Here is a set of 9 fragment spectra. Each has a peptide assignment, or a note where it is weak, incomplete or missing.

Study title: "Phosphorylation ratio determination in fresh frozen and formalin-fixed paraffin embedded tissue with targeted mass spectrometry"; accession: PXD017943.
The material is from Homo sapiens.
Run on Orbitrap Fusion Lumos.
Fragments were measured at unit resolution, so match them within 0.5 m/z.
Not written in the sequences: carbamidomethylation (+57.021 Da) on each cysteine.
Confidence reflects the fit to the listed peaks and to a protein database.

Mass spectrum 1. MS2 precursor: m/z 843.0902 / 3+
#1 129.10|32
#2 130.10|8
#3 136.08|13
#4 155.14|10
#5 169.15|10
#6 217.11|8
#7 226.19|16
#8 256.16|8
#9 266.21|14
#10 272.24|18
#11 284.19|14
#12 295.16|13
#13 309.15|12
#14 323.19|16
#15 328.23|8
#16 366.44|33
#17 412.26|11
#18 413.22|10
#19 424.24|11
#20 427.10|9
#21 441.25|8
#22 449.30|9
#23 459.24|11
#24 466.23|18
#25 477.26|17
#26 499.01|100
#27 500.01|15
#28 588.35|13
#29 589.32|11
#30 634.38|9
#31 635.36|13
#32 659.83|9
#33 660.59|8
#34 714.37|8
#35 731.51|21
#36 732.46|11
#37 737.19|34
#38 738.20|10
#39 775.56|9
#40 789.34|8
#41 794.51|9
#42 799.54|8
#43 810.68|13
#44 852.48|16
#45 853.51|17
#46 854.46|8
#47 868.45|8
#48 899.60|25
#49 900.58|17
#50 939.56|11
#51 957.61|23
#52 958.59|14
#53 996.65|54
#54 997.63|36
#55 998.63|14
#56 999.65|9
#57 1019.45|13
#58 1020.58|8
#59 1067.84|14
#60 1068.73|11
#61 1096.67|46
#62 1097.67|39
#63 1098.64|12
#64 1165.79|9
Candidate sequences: no reliable match

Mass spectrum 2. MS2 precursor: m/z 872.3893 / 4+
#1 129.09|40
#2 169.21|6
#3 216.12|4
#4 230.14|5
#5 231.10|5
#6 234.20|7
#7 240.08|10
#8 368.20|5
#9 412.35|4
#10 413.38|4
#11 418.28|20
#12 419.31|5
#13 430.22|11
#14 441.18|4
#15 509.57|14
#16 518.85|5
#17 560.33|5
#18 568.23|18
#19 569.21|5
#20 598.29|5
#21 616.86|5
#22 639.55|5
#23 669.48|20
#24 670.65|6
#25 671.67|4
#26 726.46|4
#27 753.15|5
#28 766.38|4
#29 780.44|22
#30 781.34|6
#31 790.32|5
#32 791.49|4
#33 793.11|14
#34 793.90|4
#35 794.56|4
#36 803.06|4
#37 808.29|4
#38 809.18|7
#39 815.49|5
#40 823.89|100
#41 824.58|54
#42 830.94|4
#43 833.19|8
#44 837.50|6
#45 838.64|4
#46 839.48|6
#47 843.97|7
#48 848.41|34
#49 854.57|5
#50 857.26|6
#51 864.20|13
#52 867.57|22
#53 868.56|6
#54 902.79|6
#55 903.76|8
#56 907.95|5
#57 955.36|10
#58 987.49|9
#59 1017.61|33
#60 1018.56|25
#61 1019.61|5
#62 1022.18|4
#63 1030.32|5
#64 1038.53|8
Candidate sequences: {"KTEAPAAPAAQET(ph)KSDGAPAS(ph)DSKPGSSEAAPSSK": "35%", "KTEAPAAPAAQETKS(ph)DGAPAS(ph)DSKPGSSEAAPSSK": "30%", "KTEAPAAPAAQET(ph)KSDGAPASDS(ph)KPGSSEAAPSSK": "15%", "KTEAPAAPAAQETKS(ph)DGAPASDS(ph)KPGSSEAAPSSK": "10%"}
Peaks accounted for for the first candidate:
y1-H2O+	129.09
b2+	230.14
y2+	234.20
b4-H2O+	412.35
y4+	418.28
b4+	430.22
y11++	509.57
y6+	560.33
b6+	598.29
b7+	669.48
b7+ M+1	670.65
b8+	766.38
y17-H3PO4++	793.11
b25-H3PO4+++	823.89
b9+	837.50
b17++	867.57
y11+	1017.61

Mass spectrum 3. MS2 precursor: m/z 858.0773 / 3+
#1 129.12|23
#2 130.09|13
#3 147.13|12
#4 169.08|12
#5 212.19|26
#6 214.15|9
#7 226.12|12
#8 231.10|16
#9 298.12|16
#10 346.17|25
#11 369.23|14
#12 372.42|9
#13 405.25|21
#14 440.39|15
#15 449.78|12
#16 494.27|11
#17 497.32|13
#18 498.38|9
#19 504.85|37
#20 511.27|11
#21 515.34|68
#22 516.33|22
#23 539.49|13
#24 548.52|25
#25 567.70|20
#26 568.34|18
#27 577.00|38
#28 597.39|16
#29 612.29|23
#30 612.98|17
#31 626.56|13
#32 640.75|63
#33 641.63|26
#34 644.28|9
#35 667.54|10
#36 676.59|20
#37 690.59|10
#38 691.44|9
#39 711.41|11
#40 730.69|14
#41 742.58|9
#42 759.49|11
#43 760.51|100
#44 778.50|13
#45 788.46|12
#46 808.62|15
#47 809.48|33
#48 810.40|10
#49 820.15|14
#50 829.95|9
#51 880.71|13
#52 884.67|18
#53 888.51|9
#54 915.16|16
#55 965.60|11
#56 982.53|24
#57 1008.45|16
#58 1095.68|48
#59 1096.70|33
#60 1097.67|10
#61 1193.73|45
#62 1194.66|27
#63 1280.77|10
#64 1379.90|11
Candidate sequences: {"REHASIDAQSGAGVPNPSTSAS(ph)PKK": "60%", "REHASIDAQSGAGVPNPSTS(ph)ASPKK": "20%", "REHASIDAQSGAGVPNPST(ph)SASPKK": "10%", "REHASIDAQSGAGVPNPS(ph)TSASPKK": "5%"}
Peaks accounted for for the first candidate:
y1-H2O+ or a1+	129.12
y1+	147.13
b3++	212.19
y3+	372.42
b3-H2O+ or b7++	405.25
b4+	494.27
b9++	504.85
y4+	539.49
b10++ or y11-H3PO4++	548.52
b11++	577.00
y11++	597.39
b12++	612.29
b13++	640.75
b14++ or y15-H3PO4++	690.59
b7+	809.48
b7+ M+1	810.40
b8+	880.71
y9-H3PO4+	884.67
y9-NH3+	965.60
y9+	982.53
b9+	1008.45
b10+ or y11-H3PO4+	1095.68
y11+	1193.73
y11+ M+1	1194.66
b13+	1280.77
b14+ or y15-H3PO4+	1379.90

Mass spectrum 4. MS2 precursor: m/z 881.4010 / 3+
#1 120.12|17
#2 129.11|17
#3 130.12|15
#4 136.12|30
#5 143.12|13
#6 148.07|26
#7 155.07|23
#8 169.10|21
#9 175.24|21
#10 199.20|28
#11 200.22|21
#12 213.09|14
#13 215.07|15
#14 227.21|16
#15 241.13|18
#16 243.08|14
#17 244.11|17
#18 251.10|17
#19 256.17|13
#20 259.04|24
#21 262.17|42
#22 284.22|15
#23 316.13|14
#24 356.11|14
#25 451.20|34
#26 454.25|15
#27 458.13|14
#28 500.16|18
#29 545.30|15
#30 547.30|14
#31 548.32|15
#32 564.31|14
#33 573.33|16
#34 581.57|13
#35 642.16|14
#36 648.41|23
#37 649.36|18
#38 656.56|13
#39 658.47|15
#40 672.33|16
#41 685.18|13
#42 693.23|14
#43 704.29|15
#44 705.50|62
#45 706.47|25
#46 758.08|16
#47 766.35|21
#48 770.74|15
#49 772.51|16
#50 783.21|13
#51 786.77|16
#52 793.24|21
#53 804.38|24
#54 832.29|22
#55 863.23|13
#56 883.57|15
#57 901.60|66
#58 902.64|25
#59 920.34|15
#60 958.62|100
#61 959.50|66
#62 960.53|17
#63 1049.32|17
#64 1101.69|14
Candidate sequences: unidentified

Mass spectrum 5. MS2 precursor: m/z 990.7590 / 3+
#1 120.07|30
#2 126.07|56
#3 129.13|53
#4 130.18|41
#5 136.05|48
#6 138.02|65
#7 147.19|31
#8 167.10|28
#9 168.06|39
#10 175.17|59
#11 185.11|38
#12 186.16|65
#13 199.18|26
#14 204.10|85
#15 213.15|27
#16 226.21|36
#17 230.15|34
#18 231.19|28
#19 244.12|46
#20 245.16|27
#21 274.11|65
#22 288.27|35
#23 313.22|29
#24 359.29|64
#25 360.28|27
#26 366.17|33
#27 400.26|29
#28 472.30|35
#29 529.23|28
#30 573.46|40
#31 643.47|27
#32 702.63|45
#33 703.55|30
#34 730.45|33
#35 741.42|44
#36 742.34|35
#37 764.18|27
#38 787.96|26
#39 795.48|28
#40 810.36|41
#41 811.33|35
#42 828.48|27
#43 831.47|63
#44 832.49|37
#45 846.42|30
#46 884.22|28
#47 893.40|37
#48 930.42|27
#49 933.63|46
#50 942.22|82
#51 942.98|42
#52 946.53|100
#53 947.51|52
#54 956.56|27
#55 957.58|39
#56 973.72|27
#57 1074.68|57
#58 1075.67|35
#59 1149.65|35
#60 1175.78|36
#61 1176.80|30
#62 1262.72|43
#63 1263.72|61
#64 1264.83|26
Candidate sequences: {"RS(ph)SSNESFSSNQSTESTQDEETLALR": "40%", "RSS(ph)SNESFSSNQSTESTQDEETLALR": "30%", "RSSS(ph)NESFSSNQSTESTQDEETLALR": "25%"}
Peaks accounted for for the first candidate:
immonium F	120.07
a1+	129.13
y1+	175.17
b2-H3PO4+	226.21
y2+	288.27
b3-H3PO4+	313.22
y3+	359.29
b4-H3PO4+	400.26
y4+	472.30
y5+	573.46
y6+	702.63
b6+ or b14-H3PO4++	741.42
b7-H2O+	810.36
b7+	828.48
y7+	831.47
y7+ M+1	832.49
y8+	946.53
y8+ M+1	947.51
y9+	1074.68
y9+ M+1	1075.67
b10+	1149.65
y10+	1175.78
y10+ M+1	1176.80
y11+	1262.72

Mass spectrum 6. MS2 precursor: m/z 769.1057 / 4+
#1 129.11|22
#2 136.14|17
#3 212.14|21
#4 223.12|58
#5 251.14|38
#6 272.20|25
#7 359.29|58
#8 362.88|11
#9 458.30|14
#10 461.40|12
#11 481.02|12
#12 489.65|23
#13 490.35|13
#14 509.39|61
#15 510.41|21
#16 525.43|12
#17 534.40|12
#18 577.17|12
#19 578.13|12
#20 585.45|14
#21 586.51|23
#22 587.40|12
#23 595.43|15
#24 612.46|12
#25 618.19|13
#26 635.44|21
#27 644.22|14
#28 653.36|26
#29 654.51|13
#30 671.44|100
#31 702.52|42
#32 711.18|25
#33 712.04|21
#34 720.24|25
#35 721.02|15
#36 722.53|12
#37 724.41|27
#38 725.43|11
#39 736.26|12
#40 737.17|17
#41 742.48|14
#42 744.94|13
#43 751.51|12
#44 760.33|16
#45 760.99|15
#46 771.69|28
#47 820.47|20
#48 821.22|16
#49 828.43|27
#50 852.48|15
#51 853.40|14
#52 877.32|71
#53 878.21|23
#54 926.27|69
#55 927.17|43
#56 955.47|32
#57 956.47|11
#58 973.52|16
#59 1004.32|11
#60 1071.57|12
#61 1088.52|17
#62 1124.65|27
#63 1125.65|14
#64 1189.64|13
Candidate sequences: no peptide assigned

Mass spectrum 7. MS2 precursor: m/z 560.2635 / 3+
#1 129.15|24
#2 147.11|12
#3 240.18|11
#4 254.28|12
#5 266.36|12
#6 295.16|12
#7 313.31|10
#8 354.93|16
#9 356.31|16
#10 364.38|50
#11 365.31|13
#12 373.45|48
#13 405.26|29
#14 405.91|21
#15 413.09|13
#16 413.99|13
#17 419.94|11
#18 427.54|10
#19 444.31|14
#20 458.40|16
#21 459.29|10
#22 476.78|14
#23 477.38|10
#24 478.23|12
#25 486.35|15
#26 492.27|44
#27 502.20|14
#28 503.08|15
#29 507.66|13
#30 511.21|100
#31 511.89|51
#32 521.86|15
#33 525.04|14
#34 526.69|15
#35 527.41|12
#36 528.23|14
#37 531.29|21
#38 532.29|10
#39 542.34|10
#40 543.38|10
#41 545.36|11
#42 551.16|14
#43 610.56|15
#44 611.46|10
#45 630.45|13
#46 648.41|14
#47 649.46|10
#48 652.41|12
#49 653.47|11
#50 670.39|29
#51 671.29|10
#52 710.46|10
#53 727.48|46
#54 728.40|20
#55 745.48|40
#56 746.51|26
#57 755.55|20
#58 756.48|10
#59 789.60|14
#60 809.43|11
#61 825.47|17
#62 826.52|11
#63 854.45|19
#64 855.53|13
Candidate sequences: unidentified

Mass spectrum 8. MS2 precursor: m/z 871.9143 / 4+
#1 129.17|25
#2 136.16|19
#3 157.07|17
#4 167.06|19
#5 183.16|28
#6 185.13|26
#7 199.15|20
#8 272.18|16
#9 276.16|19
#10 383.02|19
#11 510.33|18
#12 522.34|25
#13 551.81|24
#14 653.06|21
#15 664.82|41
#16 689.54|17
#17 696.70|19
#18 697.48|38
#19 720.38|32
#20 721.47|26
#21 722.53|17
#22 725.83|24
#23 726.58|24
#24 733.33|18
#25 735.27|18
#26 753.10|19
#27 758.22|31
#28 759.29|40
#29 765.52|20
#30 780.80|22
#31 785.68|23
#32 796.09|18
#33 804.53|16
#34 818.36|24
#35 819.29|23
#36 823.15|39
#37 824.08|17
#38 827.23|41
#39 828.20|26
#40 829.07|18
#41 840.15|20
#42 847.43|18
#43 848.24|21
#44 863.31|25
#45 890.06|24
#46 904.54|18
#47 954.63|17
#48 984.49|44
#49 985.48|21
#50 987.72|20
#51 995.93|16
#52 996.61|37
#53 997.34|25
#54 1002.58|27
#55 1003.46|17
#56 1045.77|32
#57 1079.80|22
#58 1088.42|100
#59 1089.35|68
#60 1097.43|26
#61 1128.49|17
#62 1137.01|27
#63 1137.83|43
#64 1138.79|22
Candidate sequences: {"TPS(ph)PPEEPSPLPSPTAS(ph)PNHTLAPASPAPARPR": "75%", "TPS(ph)PPEEPSPLPSPT(ph)ASPNHTLAPASPAPARPR": "5%"}
Peaks accounted for for the first candidate:
y1-H2O+	157.07
b2+	199.15
y2+	272.18
y7++	383.02
y10++	510.33
y16+++	551.81
y13++	653.06
y19+++	664.82
y20+++	697.48
b7-H3PO4+	720.38
b7+	818.36
y16++	827.23
precursor-H3PO4++++	847.43
y26+++	890.06
y9-H2O+ or b9-H3PO4+	904.54
y19++	996.61
y21++ or y22-H3PO4++	1088.42
y22++	1137.01

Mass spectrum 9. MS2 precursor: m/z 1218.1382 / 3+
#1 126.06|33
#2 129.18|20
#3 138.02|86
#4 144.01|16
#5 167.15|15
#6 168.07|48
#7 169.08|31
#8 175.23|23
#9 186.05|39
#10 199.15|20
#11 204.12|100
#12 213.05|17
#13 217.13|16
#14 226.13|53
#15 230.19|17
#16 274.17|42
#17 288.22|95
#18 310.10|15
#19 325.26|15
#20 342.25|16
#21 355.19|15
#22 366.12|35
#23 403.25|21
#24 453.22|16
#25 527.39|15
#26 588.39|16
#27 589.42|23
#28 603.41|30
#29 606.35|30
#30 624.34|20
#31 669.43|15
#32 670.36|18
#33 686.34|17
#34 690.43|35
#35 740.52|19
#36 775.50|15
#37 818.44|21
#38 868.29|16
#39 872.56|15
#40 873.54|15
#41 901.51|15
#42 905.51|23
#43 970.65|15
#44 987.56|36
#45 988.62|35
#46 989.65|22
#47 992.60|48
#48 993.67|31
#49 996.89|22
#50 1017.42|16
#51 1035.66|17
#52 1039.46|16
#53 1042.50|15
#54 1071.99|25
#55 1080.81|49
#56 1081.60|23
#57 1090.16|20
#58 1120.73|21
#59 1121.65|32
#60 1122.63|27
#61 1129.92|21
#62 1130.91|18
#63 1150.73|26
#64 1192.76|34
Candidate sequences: no confident match